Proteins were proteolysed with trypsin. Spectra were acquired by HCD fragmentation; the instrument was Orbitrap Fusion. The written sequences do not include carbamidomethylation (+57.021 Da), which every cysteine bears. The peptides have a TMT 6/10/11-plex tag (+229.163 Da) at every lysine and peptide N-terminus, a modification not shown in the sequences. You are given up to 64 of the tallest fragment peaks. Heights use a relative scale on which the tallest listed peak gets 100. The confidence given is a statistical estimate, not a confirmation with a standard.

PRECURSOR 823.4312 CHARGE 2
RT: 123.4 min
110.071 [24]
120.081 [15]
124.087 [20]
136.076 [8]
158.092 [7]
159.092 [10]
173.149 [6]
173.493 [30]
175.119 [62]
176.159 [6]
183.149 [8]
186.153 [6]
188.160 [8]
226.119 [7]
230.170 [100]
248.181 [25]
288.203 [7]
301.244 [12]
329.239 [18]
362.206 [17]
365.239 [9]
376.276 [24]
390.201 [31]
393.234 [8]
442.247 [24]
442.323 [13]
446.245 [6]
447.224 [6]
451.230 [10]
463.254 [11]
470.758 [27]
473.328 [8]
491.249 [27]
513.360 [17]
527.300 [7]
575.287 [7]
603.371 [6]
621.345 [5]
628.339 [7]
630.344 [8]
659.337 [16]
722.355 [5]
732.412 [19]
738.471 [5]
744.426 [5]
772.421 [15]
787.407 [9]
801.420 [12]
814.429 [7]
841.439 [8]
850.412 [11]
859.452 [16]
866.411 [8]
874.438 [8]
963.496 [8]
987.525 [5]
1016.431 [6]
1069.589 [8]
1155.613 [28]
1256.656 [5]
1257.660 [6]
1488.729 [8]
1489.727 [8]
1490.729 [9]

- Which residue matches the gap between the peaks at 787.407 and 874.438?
  The gap amounts to 87.031; the matching residue is serine (S) at residue mass 87.032.

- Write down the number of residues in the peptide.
  It has 12 residues.

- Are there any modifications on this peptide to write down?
  No modifications to list.

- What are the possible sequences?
  CTPALSPIWTDR [firm, 99%]

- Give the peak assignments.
  y1-NH3+ at 158.092, imm W at 159.092, y1+ at 175.119, intact tag at 230.170, a1+ at 362.206, b1+ at 390.201, a2+ at 463.254, b2+ at 491.249, b4+ at 659.337, a5+ at 744.426, b5+ at 772.421, y6+ at 787.407, parent-H2O++ at 814.429, b6-H2O+ at 841.439, b6+ at 859.452, y7+ at 874.438, y8+ at 987.525, b8+ at 1069.589, y10+ at 1155.613, y11+ at 1256.656, y11+ 13C at 1257.660

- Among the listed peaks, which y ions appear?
  y1, y6, y7, y8, y10 and y11.

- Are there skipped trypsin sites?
  None.